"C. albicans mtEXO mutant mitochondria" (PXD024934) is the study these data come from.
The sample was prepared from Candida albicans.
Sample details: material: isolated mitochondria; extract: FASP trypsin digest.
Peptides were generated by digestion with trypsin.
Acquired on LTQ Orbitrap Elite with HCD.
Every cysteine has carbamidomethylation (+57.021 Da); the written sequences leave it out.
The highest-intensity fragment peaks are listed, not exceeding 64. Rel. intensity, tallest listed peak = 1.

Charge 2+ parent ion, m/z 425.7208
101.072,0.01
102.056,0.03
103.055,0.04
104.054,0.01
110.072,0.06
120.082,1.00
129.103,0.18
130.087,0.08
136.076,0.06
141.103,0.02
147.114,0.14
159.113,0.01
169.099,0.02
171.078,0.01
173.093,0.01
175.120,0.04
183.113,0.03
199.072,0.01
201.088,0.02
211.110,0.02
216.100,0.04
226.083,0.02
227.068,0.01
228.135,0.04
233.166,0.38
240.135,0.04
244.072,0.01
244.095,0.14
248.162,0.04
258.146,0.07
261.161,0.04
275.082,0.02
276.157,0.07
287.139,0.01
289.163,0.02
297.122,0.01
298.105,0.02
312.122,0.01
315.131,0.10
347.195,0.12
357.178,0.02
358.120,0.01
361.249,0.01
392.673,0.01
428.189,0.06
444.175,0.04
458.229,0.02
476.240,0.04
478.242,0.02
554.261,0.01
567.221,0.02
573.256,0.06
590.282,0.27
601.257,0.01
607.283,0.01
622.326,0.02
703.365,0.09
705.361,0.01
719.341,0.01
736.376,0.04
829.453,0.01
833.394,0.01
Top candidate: FINEAEK, 0.99
Mods: none; Theoretical neutral mass: 849.4232 Da; Explained intensity: 79%; Bond coverage: 6 of 6; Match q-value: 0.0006; Organism: Candida albicans; Neutral mass: 849.427 Da; Order taken from the database: none
Matched peaks:
101.072,0.01 [?]
102.056,0.03 [immonium E]
103.055,0.04 [?]
104.054,0.01 [?]
110.072,0.06 [?]
120.082,1.00 [immonium F]
129.103,0.18 [y1-H2O]
130.087,0.08 [y1-NH3]
136.076,0.06 [?]
141.103,0.02 [?]
147.114,0.14 [y1]
159.113,0.01 [?]
169.099,0.02 [?]
171.078,0.01 [?]
173.093,0.01 [internal EA-CO]
175.120,0.04 [?]
183.113,0.03 [?]
199.072,0.01 [?]
201.088,0.02 [internal EA]
211.110,0.02 [?]
216.100,0.04 [internal NE-CO]
226.083,0.02 [internal NE-H2O]
227.068,0.01 [?]
228.135,0.04 [internal IN]
233.166,0.38 [a2]
240.135,0.04 [?]
244.072,0.01 [?]
244.095,0.14 [internal NE]
248.162,0.04 [?]
258.146,0.07 [y2-H2O]
261.161,0.04 [b2]
275.082,0.02 [?]
276.157,0.07 [y2]
287.139,0.01 [?]
289.163,0.02 [?]
297.122,0.01 [internal NEA-H2O]
298.105,0.02 [?]
312.122,0.01 [?]
315.131,0.10 [internal NEA]
347.195,0.12 [y3]
357.178,0.02 [internal INE]
358.120,0.01 [?]
361.249,0.01 [?]
392.673,0.01 [?]
428.189,0.06 [?]
444.175,0.04 [internal NEAE]
458.229,0.02 [y4-H2O]
476.240,0.04 [y4]
478.242,0.02 [?]
554.261,0.01 [?]
567.221,0.02 [?]
573.256,0.06 [y5-NH3]
590.282,0.27 [y5]
601.257,0.01 [?]
607.283,0.01 [?]
622.326,0.02 [?]
703.365,0.09 [y6]
705.361,0.01 [?]
719.341,0.01 [?]
736.376,0.04 [?]
829.453,0.01 [?]
833.394,0.01 [?]